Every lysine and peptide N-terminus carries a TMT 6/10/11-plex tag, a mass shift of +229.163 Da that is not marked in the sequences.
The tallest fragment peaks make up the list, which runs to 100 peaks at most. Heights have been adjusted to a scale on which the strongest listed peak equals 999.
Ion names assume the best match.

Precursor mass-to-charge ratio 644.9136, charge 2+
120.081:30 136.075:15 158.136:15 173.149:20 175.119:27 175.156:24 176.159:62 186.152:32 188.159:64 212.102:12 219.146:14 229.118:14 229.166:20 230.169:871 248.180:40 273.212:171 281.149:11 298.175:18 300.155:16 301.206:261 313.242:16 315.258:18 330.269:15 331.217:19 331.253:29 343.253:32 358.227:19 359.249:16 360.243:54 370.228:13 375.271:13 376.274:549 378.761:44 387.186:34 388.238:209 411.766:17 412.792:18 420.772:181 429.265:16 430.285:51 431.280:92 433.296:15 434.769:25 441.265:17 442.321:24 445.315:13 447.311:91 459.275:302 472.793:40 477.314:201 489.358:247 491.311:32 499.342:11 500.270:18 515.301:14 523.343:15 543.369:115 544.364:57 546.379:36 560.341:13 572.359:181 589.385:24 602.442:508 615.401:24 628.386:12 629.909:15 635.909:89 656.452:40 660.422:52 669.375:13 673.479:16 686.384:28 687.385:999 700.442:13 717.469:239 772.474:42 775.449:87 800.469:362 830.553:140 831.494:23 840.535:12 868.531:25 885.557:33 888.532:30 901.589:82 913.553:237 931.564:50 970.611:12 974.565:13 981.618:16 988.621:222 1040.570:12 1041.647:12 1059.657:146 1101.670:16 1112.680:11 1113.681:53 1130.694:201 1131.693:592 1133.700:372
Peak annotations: 376.274 -> y1, 489.358 -> y2, 602.442 -> y3, 717.469 -> y4, 830.553 -> y5, 901.589 -> y6, 988.621 -> y7, 301.206 -> b1, 388.238 -> b2, 459.275 -> b3, 572.359 -> b4, 687.385 -> b5, 800.469 -> b6, 913.553 -> b7, 359.249 -> y1-NH3, 700.442 -> y4-NH3, 970.611 -> y7-H2O, 370.228 -> b2-H2O, 441.265 -> b3-H2O, 669.375 -> b5-H2O, 273.212 -> a1, 360.243 -> a2, 431.280 -> a3, 544.364 -> a4, 772.474 -> a6, 885.557 -> a7, 635.909 -> parent-H2O++, 229.118 -> LD internal, 300.155 -> ALD internal, 387.186 -> SALD internal, 230.169 -> tag ion
Best hit: ASALDLLK
Confidence: 99%
Other possibilities: none close
Theoretical neutral mass: 1287.8168 Da | Precursor mass error: -3.2 ppm | Matched intensity: 64% | Organism: Drosophila melanogaster | Order not fixed by the main ion series: none

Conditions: Sample species: Drosophila melanogaster. Conditions of this sample: run type: fraction series; strain: w1118; material: thorax (skeletal muscle), male; mixed conditions: age 1 week and 8 weeks; fraction: 4. Proteolysis was carried out with trypsin. Acquisition: HCD on Orbitrap Fusion.